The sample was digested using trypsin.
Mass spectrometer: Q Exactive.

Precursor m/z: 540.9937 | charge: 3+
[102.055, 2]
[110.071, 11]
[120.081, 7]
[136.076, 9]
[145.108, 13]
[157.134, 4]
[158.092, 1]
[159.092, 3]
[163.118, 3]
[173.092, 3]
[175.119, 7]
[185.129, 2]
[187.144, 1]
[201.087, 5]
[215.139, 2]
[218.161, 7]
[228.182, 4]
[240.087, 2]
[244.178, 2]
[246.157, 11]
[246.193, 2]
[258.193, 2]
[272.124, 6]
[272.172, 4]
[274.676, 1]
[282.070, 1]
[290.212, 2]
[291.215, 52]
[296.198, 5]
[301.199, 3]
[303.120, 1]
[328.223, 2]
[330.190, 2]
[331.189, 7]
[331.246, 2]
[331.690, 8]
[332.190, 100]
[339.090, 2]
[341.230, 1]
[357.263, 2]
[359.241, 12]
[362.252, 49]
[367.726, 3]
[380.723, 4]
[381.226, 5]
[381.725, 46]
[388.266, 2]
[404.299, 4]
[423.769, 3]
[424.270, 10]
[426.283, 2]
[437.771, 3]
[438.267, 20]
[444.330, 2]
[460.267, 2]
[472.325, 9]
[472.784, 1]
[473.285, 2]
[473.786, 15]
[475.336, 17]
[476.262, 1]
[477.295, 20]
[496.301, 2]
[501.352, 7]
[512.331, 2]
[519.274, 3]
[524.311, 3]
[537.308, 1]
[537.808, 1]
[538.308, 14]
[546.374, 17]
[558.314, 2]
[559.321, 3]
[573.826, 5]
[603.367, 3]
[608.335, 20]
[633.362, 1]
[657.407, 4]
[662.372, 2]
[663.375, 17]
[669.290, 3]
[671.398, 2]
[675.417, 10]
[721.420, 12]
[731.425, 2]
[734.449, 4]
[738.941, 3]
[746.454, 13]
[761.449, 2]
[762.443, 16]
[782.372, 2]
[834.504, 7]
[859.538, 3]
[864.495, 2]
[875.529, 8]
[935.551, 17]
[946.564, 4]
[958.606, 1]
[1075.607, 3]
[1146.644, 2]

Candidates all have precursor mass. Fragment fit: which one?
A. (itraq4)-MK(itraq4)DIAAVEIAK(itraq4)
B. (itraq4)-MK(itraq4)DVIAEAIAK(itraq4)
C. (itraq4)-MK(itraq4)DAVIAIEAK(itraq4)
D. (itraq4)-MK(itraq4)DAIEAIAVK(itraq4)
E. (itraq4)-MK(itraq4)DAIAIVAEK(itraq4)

(itraq4)-MK(itraq4)DVIAEAIAK(itraq4), choice B.

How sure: confident
What each peak is:
102.055 → imm(E)
145.108 → intact tag
157.134 → IA-CO internal
173.092 → AE-CO internal
185.129 → IA internal
201.087 → AE internal
272.124 → AEA internal
274.676 → b2++
291.215 → y1
332.190 → b3++
362.252 → y2
381.725 → b4++
438.267 → b5++
473.786 → b6++
475.336 → y3
538.308 → b7++
546.374 → y4
573.826 → b8++
657.407 → y5-H2O
663.375 → b3
675.417 → y5
734.449 → a4
746.454 → y6
762.443 → b4
859.538 → y7
875.529 → b5
946.564 → b6
958.606 → y8
1075.607 → b7
1146.644 → b8